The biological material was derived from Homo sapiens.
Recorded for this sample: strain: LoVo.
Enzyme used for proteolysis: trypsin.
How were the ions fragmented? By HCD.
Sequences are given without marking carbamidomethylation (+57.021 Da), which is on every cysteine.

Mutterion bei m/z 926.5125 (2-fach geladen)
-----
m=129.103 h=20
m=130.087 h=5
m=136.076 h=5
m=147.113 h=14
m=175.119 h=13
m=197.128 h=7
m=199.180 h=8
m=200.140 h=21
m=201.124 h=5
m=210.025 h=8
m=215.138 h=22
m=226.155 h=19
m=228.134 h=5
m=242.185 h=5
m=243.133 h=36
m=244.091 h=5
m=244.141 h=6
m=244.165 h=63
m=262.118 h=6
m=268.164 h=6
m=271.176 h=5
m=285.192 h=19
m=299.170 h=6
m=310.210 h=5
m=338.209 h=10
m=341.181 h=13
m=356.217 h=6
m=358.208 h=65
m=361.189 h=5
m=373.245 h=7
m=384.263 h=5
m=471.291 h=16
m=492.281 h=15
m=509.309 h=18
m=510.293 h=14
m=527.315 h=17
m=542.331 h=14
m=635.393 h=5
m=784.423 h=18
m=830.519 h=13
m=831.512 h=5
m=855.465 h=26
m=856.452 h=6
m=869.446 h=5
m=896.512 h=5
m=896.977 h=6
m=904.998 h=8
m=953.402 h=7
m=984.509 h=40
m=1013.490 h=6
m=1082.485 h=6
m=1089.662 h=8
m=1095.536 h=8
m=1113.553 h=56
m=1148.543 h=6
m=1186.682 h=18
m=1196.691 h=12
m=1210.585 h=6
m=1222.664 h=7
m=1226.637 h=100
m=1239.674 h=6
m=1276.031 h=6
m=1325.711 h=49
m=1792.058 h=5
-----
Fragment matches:
| m/z | ion |
|---|---|
| 147.11 | y1 +K |
| 244.17 | y2 +P |
| 358.21 | y3 +N |
| 471.29 | y4 +I |
| 542.33 | y5 +A |
| 784.42 | y7 +NQ |
| 855.47 | y8 +A |
| 984.51 | y9 +E |
| 1113.55 | y10 +E |
| 1226.64 | y11 +L |
| 1325.71 | y12 +V |
| 243.13 | b2 +EL |
| 356.22 | b3 +I |
| 527.32 | b4 +K(carb) |
| 129.10 | y1-H2O |
| 130.09 | y1-NH3 |
| 226.16 | y2-H2O |
| 341.18 | y3-NH3 |
| 1095.54 | y10-H2O |
| 338.21 | b3-H2O |
| 509.31 | b4-H2O |
| 510.29 | b4-NH3 |
| 215.14 | a2 |
| 200.14 | internal-IN-CO |
| 228.13 | internal-IN |
| 271.18 | internal-K(carb)V |
| 285.19 | internal-IK(carb) |
| 299.17 | internal-AIN |
| 384.26 | internal-IK(carb)V |
Top hit: ELIK(carb)VLEEANQAINPK
Confidence in the match: 0.99
Not ruled out: none
Modifications: carbamylation on K4
Calculated monoisotopic mass: 1851.0102 Da
Error: +0.1 ppm
Share of listed intensity explained: 74%
Bonds covered: 13 of 15
Organism: Homo sapiens
Precursor neutral mass: 1851.010 Da